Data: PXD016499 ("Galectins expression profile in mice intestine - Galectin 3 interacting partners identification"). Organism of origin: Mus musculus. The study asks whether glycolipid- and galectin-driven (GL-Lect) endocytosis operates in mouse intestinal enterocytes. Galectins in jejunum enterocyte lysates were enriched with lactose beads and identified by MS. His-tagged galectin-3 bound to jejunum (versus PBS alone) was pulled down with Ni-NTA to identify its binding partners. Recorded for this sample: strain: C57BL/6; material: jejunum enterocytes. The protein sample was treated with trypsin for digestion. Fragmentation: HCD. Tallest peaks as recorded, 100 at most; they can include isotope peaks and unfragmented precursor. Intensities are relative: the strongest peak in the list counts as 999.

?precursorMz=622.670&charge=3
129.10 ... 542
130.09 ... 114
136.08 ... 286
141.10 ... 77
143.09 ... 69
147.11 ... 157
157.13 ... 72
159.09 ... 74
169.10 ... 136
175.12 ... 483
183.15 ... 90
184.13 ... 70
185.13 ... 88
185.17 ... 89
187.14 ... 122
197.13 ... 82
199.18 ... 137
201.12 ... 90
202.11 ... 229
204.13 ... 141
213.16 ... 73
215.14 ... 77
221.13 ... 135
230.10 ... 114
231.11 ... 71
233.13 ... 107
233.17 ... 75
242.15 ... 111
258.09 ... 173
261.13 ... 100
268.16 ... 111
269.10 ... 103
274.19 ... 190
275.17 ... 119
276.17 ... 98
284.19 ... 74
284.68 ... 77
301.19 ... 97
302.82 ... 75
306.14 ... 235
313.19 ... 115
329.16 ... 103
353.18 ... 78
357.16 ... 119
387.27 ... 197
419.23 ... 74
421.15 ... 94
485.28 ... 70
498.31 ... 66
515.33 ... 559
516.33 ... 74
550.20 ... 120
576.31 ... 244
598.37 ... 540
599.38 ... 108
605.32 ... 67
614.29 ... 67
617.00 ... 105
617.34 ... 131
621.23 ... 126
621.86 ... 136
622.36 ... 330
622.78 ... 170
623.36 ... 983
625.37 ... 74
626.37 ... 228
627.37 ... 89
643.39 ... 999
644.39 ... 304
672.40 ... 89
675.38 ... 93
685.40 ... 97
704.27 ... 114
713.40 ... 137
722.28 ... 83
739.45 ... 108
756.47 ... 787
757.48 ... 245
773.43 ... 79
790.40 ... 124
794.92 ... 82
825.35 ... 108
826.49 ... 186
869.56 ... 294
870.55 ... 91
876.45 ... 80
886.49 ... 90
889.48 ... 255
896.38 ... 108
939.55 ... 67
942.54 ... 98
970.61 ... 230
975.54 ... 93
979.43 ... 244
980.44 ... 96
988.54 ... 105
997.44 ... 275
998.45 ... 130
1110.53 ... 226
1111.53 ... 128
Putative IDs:
1. KFPYC[Carbamidomethyl]EATLLQQLVR: very high, 99%
Chemical formula: C85H136N22O23S
Monoisotopic mass: 1864.9869 Da
Matched intensity: 42%
Bond coverage: 9 of 14
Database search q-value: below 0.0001
Source protein: Ankyrin repeat and MYND domain-containing protein 2 (Ankmy2, Q3TPE9)
Residues: 273-287
Precursor neutral mass: 1864.988 Da
Peak identities:
136.08 → imm(Y)
175.12 → y1
274.19 → y2
276.17 → b2
387.27 → y3
421.15 → internal PYC[Carbamidomethyl]
498.31 → y4-17
515.33 → y4
516.33 → y4 iso1
550.20 → internal PYC[Carbamidomethyl]E
617.00 → precursor-17^3
617.34 → precursor-17^3 iso1
621.23 → internal PYC[Carbamidomethyl]EA
626.37 → y5-17
627.37 → y5-17 iso1
643.39 → y5
644.39 → y5 iso1
722.28 → internal PYC[Carbamidomethyl]EAT
739.45 → y6-17
756.47 → y6
757.48 → y6 iso1
869.56 → y7
870.55 → y7 iso1
970.61 → y8
979.43 → b8-18
980.44 → b8-18 iso1
997.44 → b8
998.45 → b8 iso1
1110.53 → b9
1111.53 → b9 iso1